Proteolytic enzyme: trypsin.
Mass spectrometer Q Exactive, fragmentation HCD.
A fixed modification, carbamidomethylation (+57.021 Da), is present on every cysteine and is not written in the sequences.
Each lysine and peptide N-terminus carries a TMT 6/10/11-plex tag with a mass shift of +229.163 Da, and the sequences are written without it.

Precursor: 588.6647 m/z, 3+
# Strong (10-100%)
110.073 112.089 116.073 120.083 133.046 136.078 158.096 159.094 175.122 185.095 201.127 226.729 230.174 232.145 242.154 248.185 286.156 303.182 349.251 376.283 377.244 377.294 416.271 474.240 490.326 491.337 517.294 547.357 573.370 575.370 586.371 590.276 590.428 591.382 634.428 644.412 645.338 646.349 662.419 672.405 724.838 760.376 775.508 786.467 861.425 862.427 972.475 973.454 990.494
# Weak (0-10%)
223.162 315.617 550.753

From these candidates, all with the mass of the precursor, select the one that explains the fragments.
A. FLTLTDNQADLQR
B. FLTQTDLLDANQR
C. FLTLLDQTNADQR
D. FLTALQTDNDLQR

D, i.e. FLTALQTDNDLQR. The counts of b and y ions that match are 6 for A, 5 for B, 5 for C and 11 for D.

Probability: 99%
Assignments: y1+ (175.122) | y2+ (303.182) | y3+ (416.271) | y5+ (645.338) | y6+ (760.376) | y7+ (861.425) | b1+ (377.244) | b2+ (490.326) | b3+ (591.382) | b4+ (662.419) | b5+ (775.508) | y1-NH3+ (158.096) | y2-NH3+ (286.156) | y8-NH3+ (972.475) | b3-H2O+ (573.370) | b4-H2O+ (644.412) | a1+ (349.251) | a4+ (634.428) | Imm-R-NH3 (112.089) | Imm-F (120.083) | cleaved tag (230.174) | y7+ isotope (862.427)